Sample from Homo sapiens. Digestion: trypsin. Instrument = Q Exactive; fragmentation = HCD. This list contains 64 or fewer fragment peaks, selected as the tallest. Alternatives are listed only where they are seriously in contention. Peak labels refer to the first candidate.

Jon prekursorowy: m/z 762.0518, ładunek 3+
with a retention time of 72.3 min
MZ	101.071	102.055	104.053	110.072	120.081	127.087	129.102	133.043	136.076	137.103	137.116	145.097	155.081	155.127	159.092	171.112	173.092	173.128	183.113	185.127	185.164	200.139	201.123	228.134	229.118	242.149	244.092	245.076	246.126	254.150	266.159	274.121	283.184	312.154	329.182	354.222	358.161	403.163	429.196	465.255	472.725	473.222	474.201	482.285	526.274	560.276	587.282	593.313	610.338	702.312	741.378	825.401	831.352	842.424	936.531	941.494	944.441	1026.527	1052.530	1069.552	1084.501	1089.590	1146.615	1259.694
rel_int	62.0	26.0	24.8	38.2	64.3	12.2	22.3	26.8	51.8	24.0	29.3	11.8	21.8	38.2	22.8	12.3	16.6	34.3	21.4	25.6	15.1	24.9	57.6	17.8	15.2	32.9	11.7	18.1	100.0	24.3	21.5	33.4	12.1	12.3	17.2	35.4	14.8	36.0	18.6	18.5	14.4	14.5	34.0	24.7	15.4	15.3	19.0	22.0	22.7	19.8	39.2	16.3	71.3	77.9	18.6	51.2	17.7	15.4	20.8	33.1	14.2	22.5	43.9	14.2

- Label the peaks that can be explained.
  155.13 (y1 +K[Label:13C(6)15N(2)]) | 283.18 (y2 +Q) | 354.22 (y3 +A) | 482.29 (y4 +Q) | 610.34 (y5 +Q) | 741.38 (y6 +M) | 842.42 (y7 +T) | 941.49 (y8 +V) | 1069.55 (y9 +Q) | 274.12 (b2 +C[Carbamidomethyl]I) | 403.16 (b3 +E) | 474.20 (b4 +A) | 587.28 (b5 +L) | 702.31 (b6 +D) | 831.35 (b7 +E) | 944.44 (b8 +L) | 137.12 (y1-H2O) | 266.16 (y2-NH3) | 465.26 (y4-NH3) | 593.31 (y5-NH3) | 825.40 (y7-NH3) | 1052.53 (y9-NH3) | 526.27 (y9-H2O²⁺) | 1084.50 (b10-H2O) | 133.04 (a1) | 246.13 (a2) | 173.13 (internal SL-CO) | 183.11 (internal SL-H2O) | 185.13 (internal AL) | 200.14 (internal QV-CO) | 201.12 (internal SL) | 228.13 (internal QV) | 229.12 (internal LD) | 242.15 (internal LQ) | 245.08 (internal DE) | 329.18 (internal SLQ) | 358.16 (internal LDE) | 429.20 (internal EALD) | 101.07 (imm(Q)) | 102.06 (imm(E)) | 104.05 (imm(M))

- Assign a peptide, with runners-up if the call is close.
  #1 C[Carbamidomethyl]IEALDELASLQVTMQQAQK[Label:13C(6)15N(2)] | secure

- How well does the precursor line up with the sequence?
  Theoretical m/z = 762.0516, thus error = +0.2 ppm.

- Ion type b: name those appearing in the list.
  b2, b3, b4, b5, b6, b7 and b8.

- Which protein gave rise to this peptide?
  PC4 and SFRS1-interacting protein (PSIP1, O75475), residues 373 to 392.

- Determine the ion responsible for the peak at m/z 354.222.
  m/z: 354.222 | Ion: y3 | Description: the last 3 residues (AQK), charge 1+